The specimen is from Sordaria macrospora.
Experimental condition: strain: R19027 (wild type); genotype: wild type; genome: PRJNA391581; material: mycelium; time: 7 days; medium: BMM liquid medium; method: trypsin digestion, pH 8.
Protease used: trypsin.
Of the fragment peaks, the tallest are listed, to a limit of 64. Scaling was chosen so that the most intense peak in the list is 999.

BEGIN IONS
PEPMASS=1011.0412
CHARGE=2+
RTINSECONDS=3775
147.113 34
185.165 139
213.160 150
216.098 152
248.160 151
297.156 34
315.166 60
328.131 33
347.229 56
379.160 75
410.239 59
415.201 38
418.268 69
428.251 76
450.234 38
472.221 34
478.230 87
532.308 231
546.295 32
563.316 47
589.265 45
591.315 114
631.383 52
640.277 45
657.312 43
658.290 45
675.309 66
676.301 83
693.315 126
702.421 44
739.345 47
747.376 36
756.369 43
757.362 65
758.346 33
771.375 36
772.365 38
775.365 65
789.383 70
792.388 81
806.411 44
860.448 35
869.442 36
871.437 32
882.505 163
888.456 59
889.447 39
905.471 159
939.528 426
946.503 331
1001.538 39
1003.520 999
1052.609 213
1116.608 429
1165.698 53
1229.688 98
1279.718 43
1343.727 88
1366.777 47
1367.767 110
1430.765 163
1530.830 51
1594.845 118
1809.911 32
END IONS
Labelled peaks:
- y1, 147.113
- y2, 248.160
- y3, 347.229
- y4, 418.268
- y5, 532.308
- y6, 631.383
- y7, 702.421
- y9, 946.503
- y10, 1003.520
- y11, 1116.608
- y12, 1229.688
- y13, 1343.727
- y14, 1430.765
- b2, 213.160
- b4, 428.251
- b5, 591.315
- b7, 792.388
- b8, 905.471
- y9-CH4SO, 882.505
- y10-CH4SO, 939.528
- y11-CH4SO, 1052.609
- y12-CH4SO, 1165.698
- y14-CH4SO, 1366.777
- b4-H2O, 410.239
- b7-NH3, 775.365
- b9-NH3, 1001.538
- a2, 185.165
- a5, 563.316
- int SQ, 216.098
- int VSQ-H2O, 297.156
- int VSQ, 315.166
- int SQY, 379.160
- int LGPM[Oxidation], 415.201
- int VSQY, 478.230
Candidate sequences:
1. IVSQYSNLLGPM[Oxidation]AVNAVTK (confidence 0.99)
Chemical formula: C89H149N23O28S
Calculated mass: 2020.0663 Da
Matched intensity: 76%
Backbone bonds with an ion: 15 of 18
Protein match: T-complex protein 1 subunit delta (SMACR_00605, A0A8S8ZHD3)
Position in protein: 167-185
Species: Sordaria macrospora
Measured neutral mass: 2020.068 Da